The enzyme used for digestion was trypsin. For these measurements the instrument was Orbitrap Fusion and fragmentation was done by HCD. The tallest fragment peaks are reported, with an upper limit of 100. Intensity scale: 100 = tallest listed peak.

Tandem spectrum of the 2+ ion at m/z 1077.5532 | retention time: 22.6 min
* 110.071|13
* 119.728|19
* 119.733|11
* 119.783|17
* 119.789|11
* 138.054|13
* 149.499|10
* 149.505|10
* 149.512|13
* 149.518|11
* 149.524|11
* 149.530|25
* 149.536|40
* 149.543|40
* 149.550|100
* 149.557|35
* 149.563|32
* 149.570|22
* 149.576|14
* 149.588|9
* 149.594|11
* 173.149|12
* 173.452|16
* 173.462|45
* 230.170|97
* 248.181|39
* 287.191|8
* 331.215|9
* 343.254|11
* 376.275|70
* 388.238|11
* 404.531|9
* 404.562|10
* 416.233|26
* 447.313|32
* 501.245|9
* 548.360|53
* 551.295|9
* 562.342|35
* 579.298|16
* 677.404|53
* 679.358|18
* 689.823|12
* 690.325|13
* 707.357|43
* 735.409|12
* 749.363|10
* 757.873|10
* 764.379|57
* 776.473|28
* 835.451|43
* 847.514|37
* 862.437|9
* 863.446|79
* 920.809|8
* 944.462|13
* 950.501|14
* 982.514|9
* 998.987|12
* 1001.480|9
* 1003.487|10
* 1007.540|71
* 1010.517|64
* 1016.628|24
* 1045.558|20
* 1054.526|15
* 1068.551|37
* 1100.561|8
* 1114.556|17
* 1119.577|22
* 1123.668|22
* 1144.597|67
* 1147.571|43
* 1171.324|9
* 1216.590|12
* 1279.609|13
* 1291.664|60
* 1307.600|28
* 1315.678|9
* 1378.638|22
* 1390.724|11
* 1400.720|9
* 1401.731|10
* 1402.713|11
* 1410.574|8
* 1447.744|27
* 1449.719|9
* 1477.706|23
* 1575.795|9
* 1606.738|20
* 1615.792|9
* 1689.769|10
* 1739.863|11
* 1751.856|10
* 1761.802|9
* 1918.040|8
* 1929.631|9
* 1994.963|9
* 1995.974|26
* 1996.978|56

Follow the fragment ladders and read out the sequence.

The precursor at m/z 1077.5532, charge 2+, has a neutral mass of 2153.092 Da.

y series read C-terminus first; origin at water plus a proton (19.018):
y1 376.275: +357.257 = K(+229.16)
y2 447.313: +71.038 = A
y3 548.360: +101.047 = T
y4 677.404: +129.044 = E
y5 776.473: +99.069 = V
y6 847.514: +71.041 = A
y7 1007.540: +160.026 = C(+57.02)
y8 1144.597: +137.057 = H
y9 1291.664: +147.067 = F
y10 1390.724: +99.060 = V
y11 1447.744: +57.020 = G
Taking the last y ion from MH+ leaves 706.36 = unidentified residues

Starting from a proton (1.007), the b series reads from the N-terminus:
b1 287.191: +286.184 = G with the terminal +229.16
b2 416.233: +129.042 = E
b3 579.298: +163.065 = Y
b4 707.357: +128.059 = Q
b5 764.379: +57.022 = G
b6 863.446: +99.067 = V
b7 1010.517: +147.071 = F
b8 1147.571: +137.054 = H
b9 1307.600: +160.029 = C(+57.02)
b10 1378.638: +71.038 = A
b11 1477.706: +99.068 = V
b12 1606.738: +129.032 = E
Last b ion to whole peptide (MH+, less water): 529.35 = unidentified residues

Spectrum assigned to [TMT6plex]-GEYQGVFHC[Carbamidomethyl]AVETAK[TMT6plex] (calc. 2153.098 Da).

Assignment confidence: firm, 99%
Peak annotations: immonium H at 110.07; tag ion at 230.17; b1 at 287.19; y1 at 376.28; a2 at 388.24; b2 at 416.23; y2 at 447.31; y3 at 548.36; b3 at 579.30; y4 at 677.40; a4 at 679.36; b10²⁺ at 689.82; b4-NH3 at 690.33; b4 at 707.36; b5 at 764.38; y5 at 776.47; a6 at 835.45; y6 at 847.51; b6 at 863.45; a7 at 982.51; y7 at 1007.54; b7 at 1010.52; prec-H2O²⁺ at 1068.55; a8 at 1119.58; y8 at 1144.60; b8 at 1147.57; a9 at 1279.61; y9 at 1291.66; b9 at 1307.60; b10 at 1378.64; y10 at 1390.72; y11 at 1447.74; a11 at 1449.72; b11 at 1477.71; b12 at 1606.74; b14-NH3 at 1761.80